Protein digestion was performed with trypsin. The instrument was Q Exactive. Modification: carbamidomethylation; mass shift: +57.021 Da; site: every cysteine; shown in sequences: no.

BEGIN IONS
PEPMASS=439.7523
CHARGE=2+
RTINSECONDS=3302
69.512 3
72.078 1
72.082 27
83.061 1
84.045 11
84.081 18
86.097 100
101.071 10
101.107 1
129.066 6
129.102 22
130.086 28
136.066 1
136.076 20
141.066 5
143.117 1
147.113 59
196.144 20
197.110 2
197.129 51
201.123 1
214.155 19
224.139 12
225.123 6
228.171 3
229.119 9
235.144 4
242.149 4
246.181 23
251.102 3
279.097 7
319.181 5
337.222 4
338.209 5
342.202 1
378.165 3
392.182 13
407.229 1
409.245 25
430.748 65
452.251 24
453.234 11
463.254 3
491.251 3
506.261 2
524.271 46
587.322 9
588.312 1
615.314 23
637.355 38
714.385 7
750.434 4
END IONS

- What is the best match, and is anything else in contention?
    QLLDYVK (99%)

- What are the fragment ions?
  72.082 immonium V | 84.045 immonium Q-NH3 | 84.081 immonium K-NH3 | 86.097 immonium L/I | 101.071 a1+ | 101.107 immonium K | 129.102 y1-H2O+ | 130.086 y1-NH3+ | 136.076 immonium Y | 147.113 y1+ | 201.123 int LD-CO | 214.155 a2+ | 224.139 b2-H2O+ | 225.123 b2-NH3+ | 228.171 y2-H2O+ | 229.119 int LD | 242.149 b2+ | 246.181 y2+ | 251.102 int DY-CO | 279.097 int DY | 319.181 y5++ | 337.222 b3-H2O+ | 338.209 b3-NH3+ | 342.202 int LLD | 378.165 int DYV | 392.182 int LDY | 409.245 y3+ | 430.748 p-H2O++ | 452.251 b4-H2O+ | 453.234 b4-NH3+ | 491.251 int LDYV | 506.261 y4-H2O+ | 524.271 y4+ | 615.314 b5-H2O+ | 637.355 y5+ | 714.385 b6-H2O+ | 750.434 y6+

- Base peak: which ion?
  The identity of the m/z 86.097 peak is immonium L/I: the immonium ion of leucine or isoleucine.

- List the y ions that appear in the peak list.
  y1, y2, y3, y4, y5 and y6.

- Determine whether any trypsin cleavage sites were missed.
  No, none.